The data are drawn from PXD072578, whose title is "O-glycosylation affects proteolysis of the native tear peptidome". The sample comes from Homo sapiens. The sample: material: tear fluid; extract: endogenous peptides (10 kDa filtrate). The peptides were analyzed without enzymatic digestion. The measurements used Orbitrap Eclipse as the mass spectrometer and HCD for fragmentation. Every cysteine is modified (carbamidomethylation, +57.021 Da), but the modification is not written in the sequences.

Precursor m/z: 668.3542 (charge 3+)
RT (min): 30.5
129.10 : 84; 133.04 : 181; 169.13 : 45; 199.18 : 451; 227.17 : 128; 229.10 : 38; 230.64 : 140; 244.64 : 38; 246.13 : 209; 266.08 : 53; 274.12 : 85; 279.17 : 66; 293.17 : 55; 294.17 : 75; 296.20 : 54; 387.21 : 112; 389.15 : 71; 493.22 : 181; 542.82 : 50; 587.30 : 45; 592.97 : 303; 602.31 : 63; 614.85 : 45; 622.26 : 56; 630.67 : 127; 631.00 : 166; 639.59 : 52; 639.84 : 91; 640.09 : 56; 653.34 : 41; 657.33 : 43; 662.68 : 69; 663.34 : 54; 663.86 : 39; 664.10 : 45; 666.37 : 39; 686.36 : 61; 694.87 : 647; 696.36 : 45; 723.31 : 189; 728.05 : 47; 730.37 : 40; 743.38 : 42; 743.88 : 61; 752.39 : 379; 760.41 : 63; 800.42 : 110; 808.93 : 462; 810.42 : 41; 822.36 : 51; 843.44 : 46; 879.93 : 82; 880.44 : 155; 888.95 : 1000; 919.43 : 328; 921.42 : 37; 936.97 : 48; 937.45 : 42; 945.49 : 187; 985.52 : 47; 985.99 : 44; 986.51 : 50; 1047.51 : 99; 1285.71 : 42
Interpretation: LLCLDGKRKPVTEARSC (99%)
Chemical formula: C83H147N27O26S2
Monoisotopic mass: 2002.0452 Da
Bond coverage: 13 of 16
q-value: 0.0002
Organism: Homo sapiens
Precursor neutral mass: 2002.041 Da
What each peak is:
133.04 imm C(cam)
199.18 a2
227.17 b2
246.13 int(LC-CO)
266.08 y2
274.12 int(LC)
387.21 b3
389.15 int(CLD)
493.22 y4
542.82 b9++
592.97 y15+++
602.31 y10++
622.26 y5
662.68 p-NH3+++
666.37 y11++
686.36 y12-NH3++
694.87 y12++
723.31 y6
743.38 y13-H2O++
743.88 y13-NH3++
752.39 y13++
800.42 b7
808.93 y14++
822.36 y7
879.93 y15-H2O++
880.44 y15-NH3++
888.95 y15++
919.43 y8
936.97 y16-NH3++
945.49 y16++